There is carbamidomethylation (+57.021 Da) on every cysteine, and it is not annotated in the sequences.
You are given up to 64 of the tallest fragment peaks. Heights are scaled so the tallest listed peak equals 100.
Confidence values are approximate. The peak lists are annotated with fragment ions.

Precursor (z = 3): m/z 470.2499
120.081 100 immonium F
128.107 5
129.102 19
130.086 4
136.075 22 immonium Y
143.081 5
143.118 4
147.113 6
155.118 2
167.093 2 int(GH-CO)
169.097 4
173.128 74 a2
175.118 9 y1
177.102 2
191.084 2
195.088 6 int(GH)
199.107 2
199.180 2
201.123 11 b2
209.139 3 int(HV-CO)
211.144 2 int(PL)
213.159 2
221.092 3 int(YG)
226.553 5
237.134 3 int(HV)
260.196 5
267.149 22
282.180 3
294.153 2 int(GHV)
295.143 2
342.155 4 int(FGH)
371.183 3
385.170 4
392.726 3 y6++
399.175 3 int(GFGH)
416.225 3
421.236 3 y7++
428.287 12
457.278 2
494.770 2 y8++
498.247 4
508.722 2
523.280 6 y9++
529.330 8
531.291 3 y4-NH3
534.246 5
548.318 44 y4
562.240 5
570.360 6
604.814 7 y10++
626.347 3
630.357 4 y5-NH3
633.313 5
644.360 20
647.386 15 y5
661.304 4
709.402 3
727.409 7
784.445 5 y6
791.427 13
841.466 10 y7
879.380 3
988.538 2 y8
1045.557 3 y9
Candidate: TVYGFGHVPLYR 99%
Modifications: none
Formula: C68H97N17O16
Mass error: -1.5 ppm
Matched intensity: 63%
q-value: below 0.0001
Observed mass: 1407.728 Da
Cleavage: one end was not made by the enzyme
Residues the ladder does not order: T1-V2, P9-Y11

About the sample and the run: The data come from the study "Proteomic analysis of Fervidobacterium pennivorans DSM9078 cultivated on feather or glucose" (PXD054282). Sampled organism(s): Fervidobacterium pennivorans DSM 9078. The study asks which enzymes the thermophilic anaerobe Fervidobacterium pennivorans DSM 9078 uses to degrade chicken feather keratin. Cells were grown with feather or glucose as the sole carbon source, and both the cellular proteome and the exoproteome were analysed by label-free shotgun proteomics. Digestion protease: trypsin. Mass spectrometer: Orbitrap Exploris 480.